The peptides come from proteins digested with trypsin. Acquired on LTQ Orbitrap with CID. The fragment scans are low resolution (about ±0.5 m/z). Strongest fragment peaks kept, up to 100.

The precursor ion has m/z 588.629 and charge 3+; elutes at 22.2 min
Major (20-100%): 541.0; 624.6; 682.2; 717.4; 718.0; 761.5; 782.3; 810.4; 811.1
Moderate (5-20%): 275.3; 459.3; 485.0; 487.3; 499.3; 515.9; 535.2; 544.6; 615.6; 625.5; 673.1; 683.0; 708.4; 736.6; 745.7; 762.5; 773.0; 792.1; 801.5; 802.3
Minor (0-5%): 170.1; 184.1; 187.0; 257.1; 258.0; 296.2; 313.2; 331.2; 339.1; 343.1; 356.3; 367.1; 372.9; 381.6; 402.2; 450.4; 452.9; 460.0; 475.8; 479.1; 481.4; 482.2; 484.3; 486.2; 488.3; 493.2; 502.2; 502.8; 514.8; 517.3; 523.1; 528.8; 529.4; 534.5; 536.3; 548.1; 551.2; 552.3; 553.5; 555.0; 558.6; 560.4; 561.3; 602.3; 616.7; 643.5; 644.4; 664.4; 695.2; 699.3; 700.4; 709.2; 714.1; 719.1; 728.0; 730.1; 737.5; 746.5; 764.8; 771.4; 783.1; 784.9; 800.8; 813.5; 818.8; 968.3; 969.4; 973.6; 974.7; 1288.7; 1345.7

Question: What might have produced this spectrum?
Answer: GSGEADC(cam)GLRPLFEKK
Confidence: 0.99
Runners-up: none

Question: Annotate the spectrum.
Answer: y12++ (717.4); y11++ (682.2); y14++ (810.4); y10++ (624.6); y13++ (782.3); y14+++ (541.0); y6 (761.5); y9++ (544.6); y11-H2O++ (673.1); y13-H2O++ (773.0); y14-H2O++ (801.5); y12-H2O++ (708.4); b14++ (745.7); y10-H2O++ (615.6); y8++ (515.9); y2 (275.3); y6 isotope (762.5); b5 (402.2); b4 (331.2); y5 (664.4); b3-H2O (184.1)

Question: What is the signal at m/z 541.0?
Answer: m/z 541.0 corresponds to y14+++, i.e. the last 14 residues (GEADCGLRPLFEKK), charge 3+.